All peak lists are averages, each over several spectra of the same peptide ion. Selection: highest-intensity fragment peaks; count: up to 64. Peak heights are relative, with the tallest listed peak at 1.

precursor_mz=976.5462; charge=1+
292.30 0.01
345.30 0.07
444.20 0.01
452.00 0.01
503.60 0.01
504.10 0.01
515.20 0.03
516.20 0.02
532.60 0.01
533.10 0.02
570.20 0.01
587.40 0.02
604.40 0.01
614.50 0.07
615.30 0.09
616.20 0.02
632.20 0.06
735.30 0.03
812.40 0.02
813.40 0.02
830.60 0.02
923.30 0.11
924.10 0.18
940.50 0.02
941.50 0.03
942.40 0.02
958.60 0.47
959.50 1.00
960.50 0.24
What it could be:
  QIYQVPTK - confident
Modifications: none; Calculated mass: 975.5389 Da; Backbone bonds with an ion: 2 of 7; From protein: L-arabinose-binding periplasmic protein (araF, P02924); Protein positions: 191-198; Organism: Escherichia coli; Order taken from the database: Q1-I2, Y3-V5, P6-K8
Peak labels: 735.30 (y6), 632.20 (b5), 515.20 (b4-H2O), 615.30 (b5-NH3), 958.60 (parent-H2O), 959.50 (parent-NH3), 616.20 (b5-NH3 13C)

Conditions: Sample from Escherichia coli. Fragmentation used: CID. Fragments were measured at unit resolution, so match them within 0.5 m/z.